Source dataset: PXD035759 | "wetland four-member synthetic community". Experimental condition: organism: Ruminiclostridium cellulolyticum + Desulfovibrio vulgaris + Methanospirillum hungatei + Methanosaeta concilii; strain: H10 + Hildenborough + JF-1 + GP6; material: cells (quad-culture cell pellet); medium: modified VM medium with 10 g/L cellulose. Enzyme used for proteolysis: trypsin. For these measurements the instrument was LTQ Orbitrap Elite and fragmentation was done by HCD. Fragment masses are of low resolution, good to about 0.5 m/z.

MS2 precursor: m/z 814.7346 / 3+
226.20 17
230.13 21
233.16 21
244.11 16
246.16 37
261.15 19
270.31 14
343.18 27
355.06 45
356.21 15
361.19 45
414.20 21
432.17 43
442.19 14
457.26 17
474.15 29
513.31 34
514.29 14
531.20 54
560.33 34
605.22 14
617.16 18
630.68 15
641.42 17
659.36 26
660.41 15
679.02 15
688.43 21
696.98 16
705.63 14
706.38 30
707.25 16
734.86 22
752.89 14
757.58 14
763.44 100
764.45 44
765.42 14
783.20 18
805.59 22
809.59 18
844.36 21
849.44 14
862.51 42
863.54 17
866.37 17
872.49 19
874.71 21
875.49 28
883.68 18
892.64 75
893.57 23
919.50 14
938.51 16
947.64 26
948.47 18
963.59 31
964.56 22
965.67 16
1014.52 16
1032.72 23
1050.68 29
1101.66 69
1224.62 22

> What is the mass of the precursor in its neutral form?
2441.182 Da, obtained as 3 × (m/z − 1.00728).

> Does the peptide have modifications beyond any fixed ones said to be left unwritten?
Modifications to report: none.

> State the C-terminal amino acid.
The residue is lysine (K).

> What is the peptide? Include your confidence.
- AASMAVQPYIGESSSTVGTMIDVK (prob. 99%)

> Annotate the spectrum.
b_3 = 230.13; y_2 = 246.16; b_4-H2O or y_3-H2O = 343.18; y_3 or b_4 = 361.19; b_5-H2O = 414.20; b_5 = 432.17; y_4-NH3 = 457.26; b_6-H2O = 513.31; b_6-H2O M+1 = 514.29; b_6 = 531.20; y_5 = 605.22; b_7-H2O = 641.42; b_7 = 659.36; b_14^2 or y_14-H2O^2 = 696.98; y_6 = 706.38; y_6 M+1 = 707.25; y_7 = 763.44; y_7 M+1 = 764.45; y_8 = 862.51; y_8 M+1 = 863.54; y_17^2 = 892.64; b_9 or b_19^2 = 919.50; y_18-H2O^2 = 947.64; y_9 = 963.59; y_9 M+1 = 964.56; b_10-H2O = 1014.52; y_10 = 1050.68; y_12 = 1224.62

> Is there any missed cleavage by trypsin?
Missed cleavages: none.